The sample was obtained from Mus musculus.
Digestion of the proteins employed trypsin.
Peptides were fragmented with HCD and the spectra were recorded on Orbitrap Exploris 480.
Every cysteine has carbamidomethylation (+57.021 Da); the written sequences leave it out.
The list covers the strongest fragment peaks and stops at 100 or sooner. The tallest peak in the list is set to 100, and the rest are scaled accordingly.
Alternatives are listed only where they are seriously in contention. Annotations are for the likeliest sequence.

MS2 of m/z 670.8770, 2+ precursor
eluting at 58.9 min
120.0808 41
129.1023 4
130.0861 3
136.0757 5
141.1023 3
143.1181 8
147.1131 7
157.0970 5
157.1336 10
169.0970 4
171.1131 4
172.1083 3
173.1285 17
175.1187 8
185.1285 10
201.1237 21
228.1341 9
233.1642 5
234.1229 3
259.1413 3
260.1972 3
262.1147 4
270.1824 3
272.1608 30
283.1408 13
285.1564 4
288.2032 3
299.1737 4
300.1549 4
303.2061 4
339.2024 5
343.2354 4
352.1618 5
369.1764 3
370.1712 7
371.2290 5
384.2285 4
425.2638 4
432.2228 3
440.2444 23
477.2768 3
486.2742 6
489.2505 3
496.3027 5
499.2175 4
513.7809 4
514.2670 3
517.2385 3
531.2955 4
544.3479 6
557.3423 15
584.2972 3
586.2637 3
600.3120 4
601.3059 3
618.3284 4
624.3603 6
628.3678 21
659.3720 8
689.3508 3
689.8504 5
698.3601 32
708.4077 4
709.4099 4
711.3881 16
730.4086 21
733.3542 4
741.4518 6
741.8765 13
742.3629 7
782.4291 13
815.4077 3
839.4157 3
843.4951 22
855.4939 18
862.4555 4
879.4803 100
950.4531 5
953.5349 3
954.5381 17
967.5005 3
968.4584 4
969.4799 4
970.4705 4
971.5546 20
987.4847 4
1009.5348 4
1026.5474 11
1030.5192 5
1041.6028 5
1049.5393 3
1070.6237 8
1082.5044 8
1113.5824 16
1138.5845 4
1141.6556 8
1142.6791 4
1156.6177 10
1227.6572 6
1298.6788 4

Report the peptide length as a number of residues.
Length: 13 residues.

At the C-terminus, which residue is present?
Lysine (K)

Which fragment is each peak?
y_1	147.1131
y_3	303.2061
y_6	628.3678
y_7	741.4518
y_7(2+)	371.2290
y_8	855.4939
y_10	1041.6028
y_11	1156.6177
y_12	1227.6572
b_2	185.1285
b_3	300.1549
y_1-18	129.1023
y_1-17	130.0861
b_4-18	369.1764
a_2	157.1336
a_3	272.1608

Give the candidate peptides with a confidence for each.
IADSVNLPLDGVK - confident
Likely co-fragmented peptide: VGLNFSPGQSFPASQAHLR, 3+, precursor 671.68. Ions: b_2 157.0970, y_1 175.1187, b_3 270.1824, y_2 288.2032, y_3 425.2638, y_4 496.3027, b_5 531.2955, b_6 618.3284, y_5 624.3603, y_6 711.3881, y_7 782.4291, y_8 879.4803, b_10 987.4847, y_9 1026.5474, y_10 1113.5824